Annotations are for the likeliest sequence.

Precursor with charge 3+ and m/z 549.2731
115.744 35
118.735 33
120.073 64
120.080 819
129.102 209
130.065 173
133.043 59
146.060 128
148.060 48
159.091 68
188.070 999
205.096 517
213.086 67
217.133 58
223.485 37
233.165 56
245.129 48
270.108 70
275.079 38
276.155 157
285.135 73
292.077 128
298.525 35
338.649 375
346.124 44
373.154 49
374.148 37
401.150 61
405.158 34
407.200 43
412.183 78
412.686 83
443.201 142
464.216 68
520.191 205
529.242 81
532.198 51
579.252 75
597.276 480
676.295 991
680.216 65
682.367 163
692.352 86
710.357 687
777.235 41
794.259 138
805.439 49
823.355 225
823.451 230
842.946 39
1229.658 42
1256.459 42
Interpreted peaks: 148.060: y1 +E | 276.155: y2 +K | 407.200: y3 +M | 464.216: y4 +G | 579.252: y5 +D | 676.295: y6 +P | 338.649: y6++ | 823.355: y7 +F | 412.183: y7++ | 285.135: b2 +HF | 443.201: b4 +SA | 597.276: b6 +PG | 710.357: b7 +L | 823.451: b8 +I | 692.352: b7-H2O | 805.439: b8-H2O | 682.367: a7 | 213.086: int PD | 217.133: int FP-CO | 245.129: int FP | 270.108: int PDG | 401.150: int PDGM | 529.242: int PDGMK | 120.080: imm. F
Peptide call: HFSAPGLIFPDGMKE
Probability correct: 99%
Lower-ranked matches: none in contention
Theoretical neutral mass: 1644.7970 Da | Precursor error: +0.3 ppm | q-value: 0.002 | Precursor neutral mass: 1644.797 Da

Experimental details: Experimental condition: organism: Tityus metuendus; material: crude soluble venom; extract: multi-enzymatic limited digestion (trypsin, Glu-C, chymotrypsin); method: nanoLC-MS/MS, Q Exactive Plus, positive mode, DDA Top12. Fragmentation type: HCD.